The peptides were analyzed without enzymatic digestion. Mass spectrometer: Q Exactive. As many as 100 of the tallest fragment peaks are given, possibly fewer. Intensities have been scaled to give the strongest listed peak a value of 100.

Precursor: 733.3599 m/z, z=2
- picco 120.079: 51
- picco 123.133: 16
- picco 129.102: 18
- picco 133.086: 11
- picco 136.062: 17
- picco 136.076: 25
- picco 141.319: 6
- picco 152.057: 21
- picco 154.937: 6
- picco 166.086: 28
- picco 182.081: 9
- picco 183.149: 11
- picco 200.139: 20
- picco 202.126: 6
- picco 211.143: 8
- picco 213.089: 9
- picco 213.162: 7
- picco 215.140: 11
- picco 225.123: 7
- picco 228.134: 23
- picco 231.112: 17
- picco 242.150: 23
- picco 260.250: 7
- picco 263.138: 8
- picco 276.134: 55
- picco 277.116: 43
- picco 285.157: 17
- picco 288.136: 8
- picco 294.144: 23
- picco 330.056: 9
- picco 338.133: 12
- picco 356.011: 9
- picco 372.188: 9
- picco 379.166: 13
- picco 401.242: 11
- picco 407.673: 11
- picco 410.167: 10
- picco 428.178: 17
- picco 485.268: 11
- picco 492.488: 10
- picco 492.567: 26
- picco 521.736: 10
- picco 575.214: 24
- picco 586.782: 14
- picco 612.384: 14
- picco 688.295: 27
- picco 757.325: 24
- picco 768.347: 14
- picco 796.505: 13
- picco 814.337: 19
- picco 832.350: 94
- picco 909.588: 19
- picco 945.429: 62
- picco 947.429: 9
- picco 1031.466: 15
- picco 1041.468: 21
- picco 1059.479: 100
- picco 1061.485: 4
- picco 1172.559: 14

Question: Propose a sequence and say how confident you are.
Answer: M[Oxidation]PGSADISGLNLQF
Match confidence: firm

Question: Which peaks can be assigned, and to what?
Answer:
166.086  y1
294.144  y2
575.214  b6
688.295  b7
832.350  b9
945.429  b10
1059.479  b11
1172.559  b12
276.134  y2-H2O
277.116  y2-NH3
757.325  b8-H2O
768.347  b9-CH4SO
814.337  b9-H2O
1041.468  b11-H2O
200.139  internal-LN-CO
228.134  internal-LN
242.150  internal-LQ
285.157  internal-GLN
372.188  internal-SGLN
428.178  internal-PGSAD
120.079  immonium F

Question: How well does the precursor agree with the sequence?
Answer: By calculation the m/z is 733.3532, which means an error of +9.1 ppm.

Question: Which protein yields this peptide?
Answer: Ubiquitin-associated protein 2-like (UBAP2L, Q14157), residues 505 to 518.

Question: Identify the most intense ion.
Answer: Peak m/z 1059.479 -> b11: the first 11 residues (MPGSADISGLN), charge 1+.

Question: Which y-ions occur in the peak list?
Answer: y1 and y2.